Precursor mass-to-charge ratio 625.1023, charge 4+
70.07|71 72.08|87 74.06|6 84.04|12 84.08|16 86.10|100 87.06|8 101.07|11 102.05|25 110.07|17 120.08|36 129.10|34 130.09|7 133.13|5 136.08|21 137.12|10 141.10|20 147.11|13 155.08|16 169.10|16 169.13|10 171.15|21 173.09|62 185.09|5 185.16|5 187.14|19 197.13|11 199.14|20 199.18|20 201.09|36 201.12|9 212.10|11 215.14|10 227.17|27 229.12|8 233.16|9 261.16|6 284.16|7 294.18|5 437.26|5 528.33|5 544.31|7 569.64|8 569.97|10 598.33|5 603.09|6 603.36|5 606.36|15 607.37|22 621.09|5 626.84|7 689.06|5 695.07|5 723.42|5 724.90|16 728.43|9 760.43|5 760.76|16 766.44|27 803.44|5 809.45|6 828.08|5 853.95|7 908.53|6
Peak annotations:
- y1, 147.11
- y1++, 74.06
- y2, 294.18
- y18+++, 728.43
- y19+++, 766.44
- y20+++, 809.45
- b2, 201.09
- y1-H2O, 129.10
- y1-NH3, 130.09
- a2, 173.09
- immonium V, 72.08
- immonium E-H2O, 84.04
- immonium K-NH3, 84.08
- immonium L/I, 86.10
- immonium N, 87.06
- immonium Q, 101.07
- immonium E, 102.05
- immonium F, 120.08
Best match: AENTQFVKDFLKGNIKKELFK - probable
Theoretical neutral mass: 2496.3740 Da; Precursor mass error: +2.4 ppm; Bond coverage: 5 of 20; From protein: Heme oxygenase 2 (HMOX2, P30519); Species: Homo sapiens; Neutral mass: 2496.380 Da

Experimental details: The origin of the sample is Homo sapiens. SILAC-labelled U2OS cells treated with proteasome inhibitor or control; subcellular fractionation (cytosol, nucleus, membrane, cytoskeleton, total lysate); protein/peptide fractionation; trypsin digestion; LC-MS/MS on Q Exactive. Recorded for this sample: strain: U2OS; material: cells; method: SILAC labelling, Q Exactive. Proteins were subjected to digestion with trypsin. Precursors were fragmented using HCD.